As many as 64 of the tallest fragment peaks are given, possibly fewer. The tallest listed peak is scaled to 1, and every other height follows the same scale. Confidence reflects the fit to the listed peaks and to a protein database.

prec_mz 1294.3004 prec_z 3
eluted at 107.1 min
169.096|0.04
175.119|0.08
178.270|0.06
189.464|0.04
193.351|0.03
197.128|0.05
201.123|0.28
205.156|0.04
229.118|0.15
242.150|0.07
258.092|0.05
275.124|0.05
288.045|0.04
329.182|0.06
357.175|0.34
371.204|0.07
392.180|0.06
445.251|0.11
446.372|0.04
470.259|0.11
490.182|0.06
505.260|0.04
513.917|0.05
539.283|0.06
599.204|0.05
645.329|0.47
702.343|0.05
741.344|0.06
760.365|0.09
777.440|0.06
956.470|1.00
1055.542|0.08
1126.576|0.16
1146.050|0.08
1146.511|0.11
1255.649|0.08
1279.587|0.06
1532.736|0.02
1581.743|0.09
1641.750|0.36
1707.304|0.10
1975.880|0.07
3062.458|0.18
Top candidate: DLQLSYVDLYLIHHPVGFEPC(+57.02)EEAVPVDAEGNVR
Posterior probability: 90%
Lower-ranked matches: none found
Molecular formula: C174H262N44O55S
Calculated monoisotopic mass: 3879.8778 Da
Share of listed intensity explained: 77%
Cleavages seen: 13 of 33
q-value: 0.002
Protein: NADP-dependent oxidoreductase domain-containing protein (g.21769, A0A1B6EW77)
Position in protein: 14-47
Order taken from the database: D1-L2, S5-V7, D8-L11, I12-E19, P20-E23, P26-V27, A29-E30, G31-V33
Assigned peaks: 175.119 = y1 | 445.251 = y4 | 645.329 = y6 | 760.365 = y7 | 956.470 = y9 | 1055.542 = y10 | 1126.576 = y11 | 1641.750 = y15 | 1279.587 = y23²⁺ | 3062.458 = y27 | 229.118 = b2 | 357.175 = b3 | 470.259 = b4 | 371.204 = y3-NH3 | 539.283 = b5-H2O | 702.343 = b6-H2O | 201.123 = a2 | 329.182 = a3 | 197.128 = PV internal | 242.150 = LQ internal | 258.092 = PC(+57.02) internal | 275.124 = HH internal | 392.180 = DLY internal

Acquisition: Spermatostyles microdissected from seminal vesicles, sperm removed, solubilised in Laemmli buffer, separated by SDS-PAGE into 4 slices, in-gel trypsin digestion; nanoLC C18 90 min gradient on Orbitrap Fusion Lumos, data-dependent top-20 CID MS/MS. Digestion was done with trypsin. Spectra from Orbitrap Fusion Lumos.